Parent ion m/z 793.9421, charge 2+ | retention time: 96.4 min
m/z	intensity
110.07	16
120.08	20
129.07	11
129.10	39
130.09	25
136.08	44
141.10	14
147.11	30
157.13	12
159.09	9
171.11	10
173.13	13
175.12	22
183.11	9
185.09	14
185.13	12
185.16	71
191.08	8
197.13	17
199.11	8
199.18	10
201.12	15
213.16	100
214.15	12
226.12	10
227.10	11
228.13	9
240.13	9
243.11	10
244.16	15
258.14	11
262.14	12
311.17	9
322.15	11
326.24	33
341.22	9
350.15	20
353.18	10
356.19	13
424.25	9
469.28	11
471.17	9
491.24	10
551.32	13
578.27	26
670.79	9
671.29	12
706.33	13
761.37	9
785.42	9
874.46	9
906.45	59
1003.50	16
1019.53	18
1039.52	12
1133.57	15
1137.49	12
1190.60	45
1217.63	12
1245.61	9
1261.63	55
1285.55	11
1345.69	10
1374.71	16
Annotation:
ion	m/z
int AG	129.07
y1-H2O	129.10
y1-NH3	130.09
y1	147.11
int LA-CO	157.13
int LS-CO	173.13
int LS-H2O	183.11
int LA	185.13
a2	185.16
int LS	201.12
b2	213.16
int NL	228.13
int AGN	243.11
y2	262.14
b3	326.24
int NLL	341.22
int LAGN	356.19
y4	491.24
b6-NH3	551.32
y5	578.27
y6	706.33
y8	906.45
y9	1019.53
y10	1133.57
y11	1190.60
y12	1261.63
y13	1374.71
Proposed sequence: VLLAGNLLSQSTQDK (prob. 99%)
Elemental formula: C68H119N19O24; Mass error: +1.3 ppm; Bond coverage: 11 of 14; Protein match: DNA polymerase delta subunit 2 (POLD2, A0A671VL84); Protein positions: 263-277; Organism: Sparus aurata; Residues the ladder does not order: V1-L2, L8-S9, T12-Q13

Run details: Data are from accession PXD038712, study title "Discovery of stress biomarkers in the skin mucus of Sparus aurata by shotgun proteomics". The sample was sourced from Sparus aurata. Sample details: material: skin mucus; treatment: hypoxia. The digesting enzyme was trypsin. Run on Q Exactive.